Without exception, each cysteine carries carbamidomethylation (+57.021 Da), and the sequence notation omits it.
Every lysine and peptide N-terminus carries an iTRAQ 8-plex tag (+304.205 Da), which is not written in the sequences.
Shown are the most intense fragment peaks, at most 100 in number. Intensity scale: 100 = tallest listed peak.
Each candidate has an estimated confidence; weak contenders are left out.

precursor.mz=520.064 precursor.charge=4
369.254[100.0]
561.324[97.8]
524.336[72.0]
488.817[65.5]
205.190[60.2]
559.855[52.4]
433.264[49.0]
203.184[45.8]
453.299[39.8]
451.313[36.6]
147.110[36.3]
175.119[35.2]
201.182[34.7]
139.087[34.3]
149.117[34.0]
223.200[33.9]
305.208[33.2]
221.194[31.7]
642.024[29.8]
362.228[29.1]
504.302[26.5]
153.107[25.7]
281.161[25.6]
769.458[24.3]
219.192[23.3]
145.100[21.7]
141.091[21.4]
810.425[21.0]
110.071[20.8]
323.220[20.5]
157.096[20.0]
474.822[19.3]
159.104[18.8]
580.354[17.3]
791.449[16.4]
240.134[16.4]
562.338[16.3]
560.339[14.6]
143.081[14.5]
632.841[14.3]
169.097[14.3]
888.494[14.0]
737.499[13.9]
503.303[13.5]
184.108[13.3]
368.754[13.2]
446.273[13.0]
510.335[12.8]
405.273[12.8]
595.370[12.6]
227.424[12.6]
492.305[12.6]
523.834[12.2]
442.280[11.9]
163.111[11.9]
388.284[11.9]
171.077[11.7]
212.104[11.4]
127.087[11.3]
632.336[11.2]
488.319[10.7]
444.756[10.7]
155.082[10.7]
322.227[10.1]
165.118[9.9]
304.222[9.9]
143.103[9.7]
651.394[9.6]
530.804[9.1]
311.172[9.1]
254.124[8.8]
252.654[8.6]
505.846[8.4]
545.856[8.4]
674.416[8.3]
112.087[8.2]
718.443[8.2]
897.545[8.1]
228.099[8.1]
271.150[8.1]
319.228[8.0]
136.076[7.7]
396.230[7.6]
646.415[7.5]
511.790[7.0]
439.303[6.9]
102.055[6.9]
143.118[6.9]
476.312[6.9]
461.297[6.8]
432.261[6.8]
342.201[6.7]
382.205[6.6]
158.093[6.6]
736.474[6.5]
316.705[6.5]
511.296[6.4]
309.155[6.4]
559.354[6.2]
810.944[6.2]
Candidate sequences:
1. KPAAAAAPGT[-18.0106]AEK [probable]
Modified residues: dehydration on T10 | Formula: C72[13C]21H157N24[15N]3O25 | Intensity explained: 28% | Protein match: Serpin H1 (SERPINH1, A0A452DNR6) | Position in protein: 23-35 | Protein's organism: Capra hircus | Precursor neutral mass: 2076.227 Da | Order taken from the database: P2-A3, G9-T10
Interpreted peaks: 305.208: tag ion, 309.155: APGT[-18.0106] internal, 369.254: b1²⁺, 382.205: PAAAA internal, 396.230: y5²⁺, 444.756: y6²⁺, 451.313: y1, 453.299: b3²⁺, 488.817: b4²⁺, 524.336: b5²⁺, 559.855: b6²⁺, 562.338: y2-H2O, 580.354: y2, 595.370: b7²⁺, 651.394: y3, 737.499: b1, 791.449: y5, 888.494: y6

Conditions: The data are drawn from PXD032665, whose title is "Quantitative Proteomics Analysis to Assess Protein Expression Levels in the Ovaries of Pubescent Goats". This sample is of Capra hircus origin. Recorded for this sample: strain: Anhui white goat; material: ovary; itraq mix: prepubertal and pubertal ovaries. Digestion protease: trypsin. Note that the instrument was Q Exactive HF.